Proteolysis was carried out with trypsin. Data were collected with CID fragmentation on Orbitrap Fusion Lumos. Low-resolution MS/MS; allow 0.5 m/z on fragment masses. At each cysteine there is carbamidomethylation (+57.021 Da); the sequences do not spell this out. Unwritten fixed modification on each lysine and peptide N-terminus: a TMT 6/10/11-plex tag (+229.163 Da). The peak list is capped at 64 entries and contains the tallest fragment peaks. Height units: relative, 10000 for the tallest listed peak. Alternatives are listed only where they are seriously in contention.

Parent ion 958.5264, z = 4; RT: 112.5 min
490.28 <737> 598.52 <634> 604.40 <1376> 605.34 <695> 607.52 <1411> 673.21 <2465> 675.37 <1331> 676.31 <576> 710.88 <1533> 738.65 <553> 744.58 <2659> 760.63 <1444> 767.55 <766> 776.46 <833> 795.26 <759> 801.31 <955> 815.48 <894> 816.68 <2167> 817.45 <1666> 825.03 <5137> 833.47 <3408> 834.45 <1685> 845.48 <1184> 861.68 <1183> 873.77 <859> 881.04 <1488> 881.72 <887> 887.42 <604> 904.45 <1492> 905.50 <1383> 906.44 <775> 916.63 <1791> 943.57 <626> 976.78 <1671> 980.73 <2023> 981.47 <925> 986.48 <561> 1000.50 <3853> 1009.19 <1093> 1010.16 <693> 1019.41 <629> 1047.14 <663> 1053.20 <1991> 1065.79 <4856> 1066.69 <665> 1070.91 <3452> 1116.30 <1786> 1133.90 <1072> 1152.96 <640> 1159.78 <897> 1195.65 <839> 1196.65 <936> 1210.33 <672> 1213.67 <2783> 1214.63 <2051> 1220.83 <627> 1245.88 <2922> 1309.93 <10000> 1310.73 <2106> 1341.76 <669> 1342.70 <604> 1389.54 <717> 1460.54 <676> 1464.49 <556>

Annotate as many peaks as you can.
- y3, 490.28
- y4, 604.40
- y5, 675.37
- y6, 776.46
- y7, 833.47
- y8, 904.45
- y11, 1213.67
- y11++, 607.52
- y12, 1341.76
- y19++, 1000.50
- y23++, 1220.83
- b14++, 760.63
- b16++, 881.04
- b18++, 980.73
- b19++, 1009.19
- b20++, 1065.79
- b21++, 1116.30
- b22++, 1159.78
- b23++, 1210.33
- b24++, 1245.88
- b25++, 1309.93
- b28++, 1464.49
- y7-H2O, 815.48
- y8-NH3, 887.42
- y9-NH3, 986.48
- y11-H2O, 1195.65
- y11-NH3, 1196.65
- b17++ or y26+++, 916.63
- y4 13C, 605.34
- y5 13C, 676.31
- y7 13C, 834.45
- y11 13C, 1214.63
- y12 13C, 1342.70

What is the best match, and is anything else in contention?
APPSSSVTGAHVAQIQAQGITSTAQPLVAGTANGGK
Assignment confidence: near certain, 99%

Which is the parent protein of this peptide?
Chromodomain-helicase-DNA-binding protein 8 (CHD8, Q9HCK8), residues 164 to 199.

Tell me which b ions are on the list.
b14, b16, b18, b19, b20, b21, b22, b23, b24, b25 and b28.

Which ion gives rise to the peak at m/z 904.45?
The ion y8 gives the peak at m/z 904.45; it corresponds to the last 8 residues (AGTANGGK), charge 1+.